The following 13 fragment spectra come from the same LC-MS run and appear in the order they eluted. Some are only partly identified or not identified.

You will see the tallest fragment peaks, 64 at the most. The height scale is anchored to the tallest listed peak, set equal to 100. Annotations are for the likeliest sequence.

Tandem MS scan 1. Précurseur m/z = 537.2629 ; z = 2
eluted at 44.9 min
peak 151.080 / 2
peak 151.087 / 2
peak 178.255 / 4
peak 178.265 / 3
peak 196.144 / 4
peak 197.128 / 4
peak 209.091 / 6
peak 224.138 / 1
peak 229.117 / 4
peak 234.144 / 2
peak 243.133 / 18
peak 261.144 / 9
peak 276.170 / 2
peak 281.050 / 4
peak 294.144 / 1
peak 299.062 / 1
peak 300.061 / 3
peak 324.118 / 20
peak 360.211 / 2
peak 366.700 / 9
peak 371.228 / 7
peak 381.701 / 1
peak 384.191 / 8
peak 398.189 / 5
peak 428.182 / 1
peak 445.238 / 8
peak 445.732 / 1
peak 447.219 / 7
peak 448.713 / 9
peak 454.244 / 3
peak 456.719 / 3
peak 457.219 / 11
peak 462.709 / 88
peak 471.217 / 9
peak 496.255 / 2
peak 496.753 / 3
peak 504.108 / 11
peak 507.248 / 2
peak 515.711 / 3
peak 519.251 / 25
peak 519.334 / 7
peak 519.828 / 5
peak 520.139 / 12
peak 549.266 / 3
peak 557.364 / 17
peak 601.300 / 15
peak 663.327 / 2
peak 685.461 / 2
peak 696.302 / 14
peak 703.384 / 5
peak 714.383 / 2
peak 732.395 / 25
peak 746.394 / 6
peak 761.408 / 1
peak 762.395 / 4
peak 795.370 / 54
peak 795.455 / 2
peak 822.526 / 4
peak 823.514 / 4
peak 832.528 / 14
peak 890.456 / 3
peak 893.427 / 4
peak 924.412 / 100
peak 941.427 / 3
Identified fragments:
261.144 → y2
360.211 → y3
507.248 → y4
732.395 → y6
366.700 → y6 2+
243.133 → y2-H2O
714.383 → y6-H2O
209.091 → b2-H2O
324.118 → b3-H2O
549.266 → b5-H2O
696.302 → b6-H2O
795.370 → b7-H2O
398.189 → b7-H2O 2+
924.412 → b8-H2O
462.709 → b8-H2O 2+
229.117 → int VE
601.300 → int PKM[Oxidation]VE
Sequence: EPDPKM[Oxidation]VEL (secure)

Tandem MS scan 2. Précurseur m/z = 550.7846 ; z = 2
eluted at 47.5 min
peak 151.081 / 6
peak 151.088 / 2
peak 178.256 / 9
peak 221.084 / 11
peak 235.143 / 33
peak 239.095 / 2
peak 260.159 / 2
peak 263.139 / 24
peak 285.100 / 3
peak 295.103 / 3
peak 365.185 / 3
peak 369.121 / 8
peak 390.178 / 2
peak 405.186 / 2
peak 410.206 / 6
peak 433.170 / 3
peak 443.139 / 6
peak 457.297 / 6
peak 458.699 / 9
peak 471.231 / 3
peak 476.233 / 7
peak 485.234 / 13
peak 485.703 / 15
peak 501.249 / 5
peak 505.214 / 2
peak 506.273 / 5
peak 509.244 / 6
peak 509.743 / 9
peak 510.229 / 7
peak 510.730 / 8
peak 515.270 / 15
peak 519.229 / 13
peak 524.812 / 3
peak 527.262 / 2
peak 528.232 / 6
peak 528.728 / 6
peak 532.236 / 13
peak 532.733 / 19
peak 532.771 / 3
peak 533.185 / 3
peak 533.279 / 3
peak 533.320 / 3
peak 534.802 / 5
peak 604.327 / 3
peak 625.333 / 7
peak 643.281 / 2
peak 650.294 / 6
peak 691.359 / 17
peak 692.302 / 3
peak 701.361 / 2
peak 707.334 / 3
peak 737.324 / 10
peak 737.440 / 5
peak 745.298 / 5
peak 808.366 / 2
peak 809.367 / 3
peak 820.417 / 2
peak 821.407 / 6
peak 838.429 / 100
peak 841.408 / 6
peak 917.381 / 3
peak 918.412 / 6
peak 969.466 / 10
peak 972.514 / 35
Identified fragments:
260.159 → y2
476.233 → y4
604.327 → y5
691.359 → y6
838.429 → y7
501.249 → y8 2+
263.139 → b2
410.206 → b3
625.333 → b5
841.408 → b7
969.466 → b8
485.234 → b8 2+
820.417 → y7-H2O
821.407 → y7-NH3
235.143 → a2
Sequence: VYFSKSEQL (secure)

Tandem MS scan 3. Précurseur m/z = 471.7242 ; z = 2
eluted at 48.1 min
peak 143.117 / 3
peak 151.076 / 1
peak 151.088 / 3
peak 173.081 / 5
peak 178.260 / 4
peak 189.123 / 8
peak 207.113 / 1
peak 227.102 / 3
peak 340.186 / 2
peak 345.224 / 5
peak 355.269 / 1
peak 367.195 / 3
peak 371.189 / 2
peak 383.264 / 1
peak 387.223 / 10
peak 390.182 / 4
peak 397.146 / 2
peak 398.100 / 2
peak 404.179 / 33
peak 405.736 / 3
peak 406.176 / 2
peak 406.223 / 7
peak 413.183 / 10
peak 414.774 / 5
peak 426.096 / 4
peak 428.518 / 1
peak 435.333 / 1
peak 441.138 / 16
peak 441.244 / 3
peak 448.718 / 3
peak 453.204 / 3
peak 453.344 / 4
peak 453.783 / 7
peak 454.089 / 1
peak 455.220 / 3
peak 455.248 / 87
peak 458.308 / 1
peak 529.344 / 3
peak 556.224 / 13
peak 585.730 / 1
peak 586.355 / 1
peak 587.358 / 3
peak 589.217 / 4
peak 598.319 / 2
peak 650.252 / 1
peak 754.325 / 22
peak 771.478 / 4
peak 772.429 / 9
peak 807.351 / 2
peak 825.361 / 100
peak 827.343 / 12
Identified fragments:
189.123 → y2
387.223 → y4
556.224 → b5
754.325 → b7
825.361 → b8
807.351 → b8-H2O
Sequence: LPDDDPTAV (probable)

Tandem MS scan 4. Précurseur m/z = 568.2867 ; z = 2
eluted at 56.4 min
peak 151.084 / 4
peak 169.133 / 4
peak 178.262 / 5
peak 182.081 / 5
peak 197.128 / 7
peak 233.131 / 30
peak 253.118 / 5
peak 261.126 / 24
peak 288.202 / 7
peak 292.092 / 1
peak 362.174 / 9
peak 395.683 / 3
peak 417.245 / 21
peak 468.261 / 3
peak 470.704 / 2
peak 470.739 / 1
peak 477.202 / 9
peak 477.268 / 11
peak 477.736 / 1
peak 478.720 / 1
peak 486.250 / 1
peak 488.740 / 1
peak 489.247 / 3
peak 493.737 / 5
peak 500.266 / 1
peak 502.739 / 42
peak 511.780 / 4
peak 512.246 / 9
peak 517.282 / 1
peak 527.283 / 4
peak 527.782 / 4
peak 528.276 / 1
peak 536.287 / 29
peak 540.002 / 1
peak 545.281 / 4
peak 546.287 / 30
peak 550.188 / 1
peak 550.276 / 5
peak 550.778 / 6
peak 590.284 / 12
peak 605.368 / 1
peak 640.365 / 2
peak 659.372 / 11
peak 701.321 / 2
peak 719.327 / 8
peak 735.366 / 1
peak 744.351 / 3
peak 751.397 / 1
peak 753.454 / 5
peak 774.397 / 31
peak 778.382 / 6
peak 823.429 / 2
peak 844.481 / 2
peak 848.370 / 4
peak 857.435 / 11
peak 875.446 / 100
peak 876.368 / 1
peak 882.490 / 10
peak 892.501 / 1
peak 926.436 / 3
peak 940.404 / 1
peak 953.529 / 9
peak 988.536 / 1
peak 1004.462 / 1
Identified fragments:
288.202 → y2
417.245 → y3
546.287 → y4
659.372 → y5
774.397 → y6
875.446 → y7
988.536 → y8
261.126 → b2
362.174 → b3
477.202 → b4
590.284 → b5
719.327 → b6
848.370 → b7
1004.462 → b8
502.739 → b8 2+
528.276 → y4-H2O
857.435 → y7-H2O
486.250 → y8-NH3 2+
197.128 → b2-CH4SO
701.321 → b6-H2O
493.737 → b8-H2O 2+
233.131 → a2
536.287 → prec-CH4SO 2+
Sequence: M[Oxidation]ITDLEERL (secure)

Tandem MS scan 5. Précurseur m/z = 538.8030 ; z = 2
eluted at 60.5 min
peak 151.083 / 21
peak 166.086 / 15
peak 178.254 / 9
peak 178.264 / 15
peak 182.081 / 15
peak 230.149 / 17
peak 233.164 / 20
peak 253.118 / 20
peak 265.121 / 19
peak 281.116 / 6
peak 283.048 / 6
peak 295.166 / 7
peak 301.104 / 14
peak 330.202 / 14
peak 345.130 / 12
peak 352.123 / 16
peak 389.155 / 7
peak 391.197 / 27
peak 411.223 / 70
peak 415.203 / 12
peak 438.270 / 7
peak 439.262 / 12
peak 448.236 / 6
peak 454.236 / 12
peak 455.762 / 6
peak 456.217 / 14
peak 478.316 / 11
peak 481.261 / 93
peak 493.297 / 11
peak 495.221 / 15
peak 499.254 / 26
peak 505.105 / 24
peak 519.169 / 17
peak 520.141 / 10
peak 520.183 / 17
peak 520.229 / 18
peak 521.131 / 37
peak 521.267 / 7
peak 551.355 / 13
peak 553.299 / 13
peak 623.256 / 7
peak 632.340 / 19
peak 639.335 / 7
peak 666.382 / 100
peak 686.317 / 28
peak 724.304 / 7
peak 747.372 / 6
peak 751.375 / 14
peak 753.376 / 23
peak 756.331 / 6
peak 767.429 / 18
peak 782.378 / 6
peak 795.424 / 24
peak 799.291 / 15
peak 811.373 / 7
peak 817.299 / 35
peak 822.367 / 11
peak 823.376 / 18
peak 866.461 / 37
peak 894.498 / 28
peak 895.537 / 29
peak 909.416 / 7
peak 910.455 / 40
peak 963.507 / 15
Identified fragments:
182.081 → y1
411.223 → y3
639.335 → y5
753.376 → y6
866.461 → y7
963.507 → y8
438.270 → b4
551.355 → b5
666.382 → b6
767.429 → b7
439.262 → b8-H2O 2+
553.299 → int PLNLD
Sequence: LPLNLDTKY (secure)

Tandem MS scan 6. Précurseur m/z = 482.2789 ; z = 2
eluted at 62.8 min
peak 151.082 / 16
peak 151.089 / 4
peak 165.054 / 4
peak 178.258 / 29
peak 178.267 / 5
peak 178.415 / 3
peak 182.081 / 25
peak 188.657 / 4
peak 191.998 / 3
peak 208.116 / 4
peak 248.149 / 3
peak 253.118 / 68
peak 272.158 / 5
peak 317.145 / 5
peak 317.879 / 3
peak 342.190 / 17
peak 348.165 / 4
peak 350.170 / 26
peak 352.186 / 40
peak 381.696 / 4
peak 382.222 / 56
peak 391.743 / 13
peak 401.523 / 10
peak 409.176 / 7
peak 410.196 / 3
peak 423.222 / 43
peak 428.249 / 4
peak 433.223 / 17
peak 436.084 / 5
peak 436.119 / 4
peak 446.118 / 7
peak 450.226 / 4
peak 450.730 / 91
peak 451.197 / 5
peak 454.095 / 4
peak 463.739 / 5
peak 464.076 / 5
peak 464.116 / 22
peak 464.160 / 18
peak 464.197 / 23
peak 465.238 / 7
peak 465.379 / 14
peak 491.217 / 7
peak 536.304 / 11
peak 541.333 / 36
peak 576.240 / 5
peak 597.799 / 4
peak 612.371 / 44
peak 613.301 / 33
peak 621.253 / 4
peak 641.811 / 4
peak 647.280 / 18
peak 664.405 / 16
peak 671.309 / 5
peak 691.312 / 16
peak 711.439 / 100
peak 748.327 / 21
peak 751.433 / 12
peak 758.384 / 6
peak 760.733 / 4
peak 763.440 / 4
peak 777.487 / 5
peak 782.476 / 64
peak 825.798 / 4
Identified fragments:
182.081 → y1
253.118 → y2
352.186 → y3
423.222 → y4
536.304 → y5
428.249 → b4
541.333 → b5
612.371 → b6
711.439 → b7
782.476 → b8
Sequence: IVSQIAVAY (secure)

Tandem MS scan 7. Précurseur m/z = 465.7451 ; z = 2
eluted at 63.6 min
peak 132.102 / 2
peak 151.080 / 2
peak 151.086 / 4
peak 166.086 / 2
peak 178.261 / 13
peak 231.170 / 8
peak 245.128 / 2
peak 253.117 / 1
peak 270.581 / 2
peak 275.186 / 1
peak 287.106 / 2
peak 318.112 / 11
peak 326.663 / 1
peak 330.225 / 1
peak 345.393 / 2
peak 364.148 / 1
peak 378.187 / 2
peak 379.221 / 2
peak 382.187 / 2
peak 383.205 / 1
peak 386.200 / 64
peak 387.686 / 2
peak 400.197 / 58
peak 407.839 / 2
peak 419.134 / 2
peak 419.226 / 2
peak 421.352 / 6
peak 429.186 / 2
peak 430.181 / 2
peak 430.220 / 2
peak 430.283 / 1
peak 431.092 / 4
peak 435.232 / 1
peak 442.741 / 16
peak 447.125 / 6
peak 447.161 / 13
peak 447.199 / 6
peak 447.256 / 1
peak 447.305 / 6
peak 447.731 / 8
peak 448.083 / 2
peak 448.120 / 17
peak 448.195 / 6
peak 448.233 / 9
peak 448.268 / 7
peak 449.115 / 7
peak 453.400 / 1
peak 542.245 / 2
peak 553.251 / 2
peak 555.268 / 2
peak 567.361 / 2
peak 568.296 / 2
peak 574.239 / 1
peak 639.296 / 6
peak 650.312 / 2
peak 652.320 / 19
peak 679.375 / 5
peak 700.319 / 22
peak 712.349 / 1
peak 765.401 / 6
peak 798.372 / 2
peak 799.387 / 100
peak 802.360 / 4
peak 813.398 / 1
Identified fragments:
132.102 → y1
231.170 → y2
245.128 → b2
382.187 → b3
553.251 → b6
700.319 → b7
799.387 → b8
400.197 → b8 2+
Sequence: FPHGGGFVL (secure)

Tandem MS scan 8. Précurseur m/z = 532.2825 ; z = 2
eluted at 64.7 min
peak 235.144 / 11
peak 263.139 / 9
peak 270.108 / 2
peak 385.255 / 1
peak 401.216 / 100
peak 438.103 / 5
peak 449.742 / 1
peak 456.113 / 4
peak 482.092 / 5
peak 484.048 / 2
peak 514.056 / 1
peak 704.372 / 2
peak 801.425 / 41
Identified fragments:
704.372 → y6
801.425 → y7
401.216 → y7 2+
263.139 → b2
449.742 → b8 2+
235.144 → a2
270.108 → int PGD
Sequence: VYPGDPLRF (probable)

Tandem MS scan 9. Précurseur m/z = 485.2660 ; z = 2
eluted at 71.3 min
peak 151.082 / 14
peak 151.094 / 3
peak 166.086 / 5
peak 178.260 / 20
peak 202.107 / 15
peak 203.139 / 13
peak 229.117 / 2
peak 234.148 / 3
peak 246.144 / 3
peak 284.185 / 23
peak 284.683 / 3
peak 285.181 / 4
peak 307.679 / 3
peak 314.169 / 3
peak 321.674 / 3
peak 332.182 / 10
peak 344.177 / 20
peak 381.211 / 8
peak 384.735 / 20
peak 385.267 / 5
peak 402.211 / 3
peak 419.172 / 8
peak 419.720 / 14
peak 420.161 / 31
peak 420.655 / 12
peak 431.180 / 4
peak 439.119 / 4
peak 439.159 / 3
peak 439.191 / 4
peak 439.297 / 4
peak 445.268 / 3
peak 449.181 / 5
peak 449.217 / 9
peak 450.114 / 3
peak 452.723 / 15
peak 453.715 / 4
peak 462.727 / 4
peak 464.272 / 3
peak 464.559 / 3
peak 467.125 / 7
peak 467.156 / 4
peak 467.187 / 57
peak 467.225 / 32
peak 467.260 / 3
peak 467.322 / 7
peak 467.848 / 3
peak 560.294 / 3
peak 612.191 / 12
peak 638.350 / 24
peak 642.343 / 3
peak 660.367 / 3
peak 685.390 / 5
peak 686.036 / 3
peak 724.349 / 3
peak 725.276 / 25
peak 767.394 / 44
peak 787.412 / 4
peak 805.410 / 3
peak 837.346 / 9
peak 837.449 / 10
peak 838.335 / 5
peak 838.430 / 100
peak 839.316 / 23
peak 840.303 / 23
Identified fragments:
203.139 → y2
332.182 → y3
445.268 → y4
560.294 → y5
638.350 → b6
767.394 → b7
838.430 → b8
314.169 → y3-H2O
Sequence: APIQDLEAL (favoured); alternatively PVAEQIEAI (outside chance)

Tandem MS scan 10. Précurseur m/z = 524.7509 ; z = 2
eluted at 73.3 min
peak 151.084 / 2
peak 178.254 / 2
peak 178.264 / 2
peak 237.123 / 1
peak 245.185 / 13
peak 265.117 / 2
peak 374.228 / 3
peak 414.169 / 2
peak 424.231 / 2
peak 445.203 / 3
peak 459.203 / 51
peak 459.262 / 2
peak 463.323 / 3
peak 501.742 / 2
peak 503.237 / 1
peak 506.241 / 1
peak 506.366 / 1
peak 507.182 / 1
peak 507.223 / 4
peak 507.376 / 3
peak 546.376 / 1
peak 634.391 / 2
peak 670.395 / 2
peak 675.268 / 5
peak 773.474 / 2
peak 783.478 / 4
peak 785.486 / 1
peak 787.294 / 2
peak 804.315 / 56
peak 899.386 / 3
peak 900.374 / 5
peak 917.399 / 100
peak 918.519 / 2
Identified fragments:
245.185 → y2
374.228 → y3
675.268 → b6
804.315 → b7
917.399 → b8
787.294 → b7-NH3
899.386 → b8-H2O
900.374 → b8-NH3
Sequence: NPDNSFEIL (probable)

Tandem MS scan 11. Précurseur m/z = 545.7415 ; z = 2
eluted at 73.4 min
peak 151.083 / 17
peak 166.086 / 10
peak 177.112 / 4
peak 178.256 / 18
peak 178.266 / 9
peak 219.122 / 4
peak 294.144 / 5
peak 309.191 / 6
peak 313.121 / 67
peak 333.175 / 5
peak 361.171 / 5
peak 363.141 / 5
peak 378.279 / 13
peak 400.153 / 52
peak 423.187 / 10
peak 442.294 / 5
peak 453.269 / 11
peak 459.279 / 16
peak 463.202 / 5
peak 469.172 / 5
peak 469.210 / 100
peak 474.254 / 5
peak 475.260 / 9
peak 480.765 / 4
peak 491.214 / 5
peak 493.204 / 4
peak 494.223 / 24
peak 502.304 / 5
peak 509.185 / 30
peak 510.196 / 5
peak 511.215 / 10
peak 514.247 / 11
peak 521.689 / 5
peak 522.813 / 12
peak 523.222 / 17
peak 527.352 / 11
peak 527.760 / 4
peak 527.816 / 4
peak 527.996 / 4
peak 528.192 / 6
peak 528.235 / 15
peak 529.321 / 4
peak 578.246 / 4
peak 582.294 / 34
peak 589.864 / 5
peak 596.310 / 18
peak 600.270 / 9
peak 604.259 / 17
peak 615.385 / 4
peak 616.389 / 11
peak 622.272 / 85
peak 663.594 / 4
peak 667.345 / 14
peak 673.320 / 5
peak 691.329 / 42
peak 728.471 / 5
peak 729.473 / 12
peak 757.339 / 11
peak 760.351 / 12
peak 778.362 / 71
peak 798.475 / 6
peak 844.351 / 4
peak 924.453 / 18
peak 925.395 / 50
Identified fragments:
166.086 → y1
313.121 → y2
400.153 → y3
600.270 → y5
491.214 → b4
578.246 → b5
691.329 → b6
778.362 → b7
925.395 → b8
673.320 → b6-H2O
760.351 → b7-H2O
Sequence: VFDESLSM[Oxidation]F (secure)

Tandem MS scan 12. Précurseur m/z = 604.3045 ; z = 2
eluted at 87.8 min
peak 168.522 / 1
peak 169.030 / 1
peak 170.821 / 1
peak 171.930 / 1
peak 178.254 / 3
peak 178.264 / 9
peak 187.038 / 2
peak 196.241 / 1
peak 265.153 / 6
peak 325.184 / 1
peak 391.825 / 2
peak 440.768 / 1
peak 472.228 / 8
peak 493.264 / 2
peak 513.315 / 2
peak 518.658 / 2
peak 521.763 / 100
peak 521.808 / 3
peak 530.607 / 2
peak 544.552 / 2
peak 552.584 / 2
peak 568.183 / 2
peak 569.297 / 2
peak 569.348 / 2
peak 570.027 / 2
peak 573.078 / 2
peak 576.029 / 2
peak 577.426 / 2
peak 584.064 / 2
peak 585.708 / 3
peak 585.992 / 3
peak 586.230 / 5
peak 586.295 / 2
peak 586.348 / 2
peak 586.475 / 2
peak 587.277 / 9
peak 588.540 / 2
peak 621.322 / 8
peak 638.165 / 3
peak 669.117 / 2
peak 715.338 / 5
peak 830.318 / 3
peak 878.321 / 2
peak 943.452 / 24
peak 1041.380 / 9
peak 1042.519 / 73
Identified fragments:
265.153 → y2
493.264 → y4
621.322 → y5
587.277 → b5
715.338 → b6
943.452 → b8
1042.519 → b9
Sequence: FPDQVQDLVF (probable)

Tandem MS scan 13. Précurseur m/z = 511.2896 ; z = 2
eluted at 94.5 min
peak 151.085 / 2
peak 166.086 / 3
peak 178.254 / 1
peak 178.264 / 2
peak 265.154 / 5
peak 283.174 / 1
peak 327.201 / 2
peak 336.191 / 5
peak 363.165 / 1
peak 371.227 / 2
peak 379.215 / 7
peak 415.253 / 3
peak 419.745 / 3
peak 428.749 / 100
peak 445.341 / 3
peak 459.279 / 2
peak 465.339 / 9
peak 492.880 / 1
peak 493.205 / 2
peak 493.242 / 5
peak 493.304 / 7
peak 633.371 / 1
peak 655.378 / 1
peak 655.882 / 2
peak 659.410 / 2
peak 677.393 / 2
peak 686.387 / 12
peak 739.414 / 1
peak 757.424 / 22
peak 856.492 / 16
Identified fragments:
166.086 → y1
265.154 → y2
336.191 → y3
659.410 → y6
363.165 → b3
686.387 → b6
757.424 → b7
856.492 → b8
739.414 → b7-H2O
Sequence: QYAPLLAVF (secure)

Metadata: Source species: Homo sapiens. Sample conditions: material: brain tumor tissue; clinical group: medulloblastoma; extract: HLA class I immunoprecipitation (W6/32). Prep note: protease digestion skipped. Measured on Orbitrap Fusion Lumos (CID).